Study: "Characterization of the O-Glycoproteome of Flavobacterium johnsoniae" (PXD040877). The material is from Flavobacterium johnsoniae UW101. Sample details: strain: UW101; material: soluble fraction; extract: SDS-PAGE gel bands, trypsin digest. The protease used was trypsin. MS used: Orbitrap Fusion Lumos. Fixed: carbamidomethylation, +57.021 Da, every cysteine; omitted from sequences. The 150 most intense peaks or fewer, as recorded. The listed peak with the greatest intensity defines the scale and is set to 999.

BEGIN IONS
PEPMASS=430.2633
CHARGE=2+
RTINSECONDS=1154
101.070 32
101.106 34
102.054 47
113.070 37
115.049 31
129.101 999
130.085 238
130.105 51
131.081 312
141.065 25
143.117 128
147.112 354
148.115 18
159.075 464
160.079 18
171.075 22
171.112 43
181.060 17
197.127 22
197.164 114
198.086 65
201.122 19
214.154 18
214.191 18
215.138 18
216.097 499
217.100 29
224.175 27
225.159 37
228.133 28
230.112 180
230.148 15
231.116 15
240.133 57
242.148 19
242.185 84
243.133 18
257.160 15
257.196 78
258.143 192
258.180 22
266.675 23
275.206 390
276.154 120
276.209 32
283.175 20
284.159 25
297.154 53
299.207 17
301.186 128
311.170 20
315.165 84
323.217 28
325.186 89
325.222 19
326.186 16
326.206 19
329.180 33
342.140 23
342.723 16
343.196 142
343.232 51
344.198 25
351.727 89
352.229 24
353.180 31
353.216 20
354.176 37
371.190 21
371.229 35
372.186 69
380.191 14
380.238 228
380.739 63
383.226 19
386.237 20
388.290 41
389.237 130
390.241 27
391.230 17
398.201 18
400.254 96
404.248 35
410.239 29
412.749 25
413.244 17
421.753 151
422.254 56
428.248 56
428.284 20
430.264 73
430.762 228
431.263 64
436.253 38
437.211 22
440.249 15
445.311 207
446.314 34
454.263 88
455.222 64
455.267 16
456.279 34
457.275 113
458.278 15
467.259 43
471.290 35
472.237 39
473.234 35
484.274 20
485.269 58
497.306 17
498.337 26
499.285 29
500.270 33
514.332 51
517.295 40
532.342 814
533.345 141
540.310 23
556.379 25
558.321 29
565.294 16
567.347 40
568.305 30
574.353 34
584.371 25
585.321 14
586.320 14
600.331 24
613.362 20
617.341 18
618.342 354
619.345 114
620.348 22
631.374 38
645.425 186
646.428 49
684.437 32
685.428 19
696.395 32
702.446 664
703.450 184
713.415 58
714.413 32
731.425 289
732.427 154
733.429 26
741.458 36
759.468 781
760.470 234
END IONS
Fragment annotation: 147.112 (y1); 276.154 (y2); 389.237 (y3); 517.295 (y4); 618.342 (y5); 731.425 (y6); 242.185 (b2); 343.232 (b3); 471.290 (b4); 584.371 (b5); 713.415 (b6); 129.101 (y1-H2O); 130.085 (y1-NH3); 258.143 (y2-H2O); 371.229 (y3-H2O); 499.285 (y4-H2O); 500.270 (y4-NH3); 600.331 (y5-H2O); 224.175 (b2-H2O); 225.159 (b2-NH3); 325.222 (b3-H2O); 326.206 (b3-NH3); 454.263 (b4-NH3); 567.347 (b5-NH3); 696.395 (b6-NH3); 101.106 (a1); 214.191 (a2); 556.379 (a5); 421.753 (precursor-NH3++); 430.264 (precursor++); 325.186 (internal LTQ-H2O); 343.196 (internal LTQ); 353.180 (internal QIE-H2O); 371.190 (internal QIE); 456.279 (internal LTQI); 472.237 (internal TQIE); 101.070 (imm. Q); 102.054 (imm. E); 130.105 (y1-H2O isotope); 148.115 (y1 isotope); 326.186 (internal LTQ-H2O isotope); 344.198 (internal LTQ isotope); 390.241 (y3 isotope); 422.254 (precursor-NH3++ isotope); 455.267 (b4-NH3 isotope); 619.345 (y5 isotope); 620.348 (y5 2nd isotope); 732.427 (y6 isotope); 733.429 (y6 2nd isotope)
Candidate peptides: {"KLTQIEK": "99%"}
Chemical formula: C38H70N10O12
Precursor error: -6.3 ppm
Share of listed intensity explained: 35%
Cleavages seen: 6 of 6
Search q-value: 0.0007
Protein match: Uncharacterized protein (Fjoh_1028, A5FL55)
Residues: 189-195
Species: Flavobacterium johnsoniae
Observed mass: 858.512 Da
Order not shown by the fragments: none
Further peaks fit a co-eluting peptide: TGGLSGIKK/2 at m/z 430.76, with 159.075 (b2); 216.097 (b3); 275.206 (y2); 329.180 (b4); 388.290 (y3); 445.311 (y4); 473.234 (b6); 532.342 (y5); 586.320 (b7); 645.425 (y6); 702.446 (y7); 714.413 (b8); 759.468 (y8)